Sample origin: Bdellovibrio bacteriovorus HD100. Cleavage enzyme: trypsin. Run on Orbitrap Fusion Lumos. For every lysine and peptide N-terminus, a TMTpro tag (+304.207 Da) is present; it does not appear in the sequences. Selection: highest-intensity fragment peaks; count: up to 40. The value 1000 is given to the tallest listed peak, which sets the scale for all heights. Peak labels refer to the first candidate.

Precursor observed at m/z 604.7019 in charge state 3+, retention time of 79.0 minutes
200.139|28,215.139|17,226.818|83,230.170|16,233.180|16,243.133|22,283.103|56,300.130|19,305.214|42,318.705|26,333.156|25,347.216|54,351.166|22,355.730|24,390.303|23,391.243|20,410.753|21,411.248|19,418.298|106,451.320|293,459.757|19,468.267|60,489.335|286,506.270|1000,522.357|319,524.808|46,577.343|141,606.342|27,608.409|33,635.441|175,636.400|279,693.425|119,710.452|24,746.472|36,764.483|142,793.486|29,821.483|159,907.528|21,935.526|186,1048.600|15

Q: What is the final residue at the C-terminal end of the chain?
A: K, that is, lysine.

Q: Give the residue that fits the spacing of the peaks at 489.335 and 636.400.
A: Observed difference: 147.065. Matching residue: phenylalanine (F). Residue mass: 147.068.

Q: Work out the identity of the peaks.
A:
| m/z | ion |
|---|---|
| 451.320 | y1 |
| 522.357 | y2 |
| 635.441 | y3 |
| 764.483 | y4 |
| 418.298 | b1 |
| 489.335 | b2 |
| 636.400 | b3 |
| 693.425 | b4 |
| 821.483 | b5 |
| 935.526 | b6 |
| 746.472 | y4-H2O |
| 390.303 | a1 |
| 608.409 | a3 |
| 793.486 | a5 |
| 907.528 | a6 |
| 215.139 | int(IE-CO) |
| 243.133 | int(IE) |
| 300.130 | int(GQN) |
| 333.156 | int(FGQ) |
| 305.214 | tag ion |

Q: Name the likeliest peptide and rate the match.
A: {"LAFGQNIELAK": "almost certain"}

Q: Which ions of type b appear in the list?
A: b1, b2, b3, b4, b5 and b6.